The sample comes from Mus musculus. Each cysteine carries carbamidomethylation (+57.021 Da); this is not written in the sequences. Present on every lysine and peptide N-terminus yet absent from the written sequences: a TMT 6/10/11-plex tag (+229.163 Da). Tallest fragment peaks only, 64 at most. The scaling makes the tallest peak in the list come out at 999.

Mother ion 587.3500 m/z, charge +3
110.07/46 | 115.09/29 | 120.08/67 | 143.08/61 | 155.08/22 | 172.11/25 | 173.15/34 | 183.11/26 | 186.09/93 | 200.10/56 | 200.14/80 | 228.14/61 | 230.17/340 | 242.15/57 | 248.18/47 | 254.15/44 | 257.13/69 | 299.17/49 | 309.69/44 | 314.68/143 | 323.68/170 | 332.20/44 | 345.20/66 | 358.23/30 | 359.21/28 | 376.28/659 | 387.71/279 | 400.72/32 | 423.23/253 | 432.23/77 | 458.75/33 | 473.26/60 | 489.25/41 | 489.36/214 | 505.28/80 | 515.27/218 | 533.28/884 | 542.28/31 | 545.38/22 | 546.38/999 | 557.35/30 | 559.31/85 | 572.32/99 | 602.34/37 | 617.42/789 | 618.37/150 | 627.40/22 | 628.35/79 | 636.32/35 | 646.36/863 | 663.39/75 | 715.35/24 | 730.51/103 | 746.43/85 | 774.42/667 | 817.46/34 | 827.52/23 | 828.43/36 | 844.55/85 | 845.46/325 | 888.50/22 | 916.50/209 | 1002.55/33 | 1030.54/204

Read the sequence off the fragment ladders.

Neutral mass 1759.028 Da (precursor m/z 587.3500, 3+).

The y ions, taken from the C-terminus, build up from water plus a proton (19.018):
y1 376.28: +357.26 = K(+229.16)
y2 489.36: +113.08 = L/I
y3 546.38: +57.02 = G
y4 617.42: +71.04 = A
y5 730.51: +113.09 = L/I
y6 844.55: +114.04 = N
The last y ion falls 915.49 short of MH+, which corresponds to an unread stretch

Start at 1.007 (a proton) and follow the b series from the N-terminus:
b1 345.20: +344.19 = maybe D, after taking off the terminal +229.16
b2 432.23: +87.03 = S
b3 533.28: +101.05 = T
b4 646.36: +113.08 = L/I
b5 774.42: +128.06 = Q
b6 845.46: +71.04 = A
b7 916.50: +71.04 = A
b8 1030.54: +114.04 = N

These singly charged ions give only part of the sequence: <gap 344.19>STLQAANLAGLK. Mass does not tell L from I, so L stands for either.

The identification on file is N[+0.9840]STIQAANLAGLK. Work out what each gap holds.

344.19: [+229.1629]-N[+0.9840], 344.190 by calculation
The peptide's calculated mass is 1759.025 Da.

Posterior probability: 99%
Annotated peaks: 546.38 y_3, 533.28 b_3, 646.36 b_4, 617.42 y_4, 774.42 b_5, 376.28 y_1, 230.17 intact tag, 845.46 b_6, 515.27 b_3-18, 489.36 y_2, 916.50 b_7, 1030.54 b_8, 618.37 a_4, 730.51 y_5, 186.09 internal AN, 746.43 a_5, 844.55 y_6, 505.28 a_3, 200.14 internal NL-28, 628.35 b_4-18, 432.23 b_2, 257.13 internal AAN, 345.20 b_1, 143.08 internal AA, 228.14 internal NL, 242.15 internal IQ, 200.10 internal QA, 299.17 internal ANL, 828.43 b_6-17, 817.46 a_6, 1002.55 a_8, 115.09 internal AA-28, 172.11 internal QA-28, 827.52 y_6-17, 888.50 a_7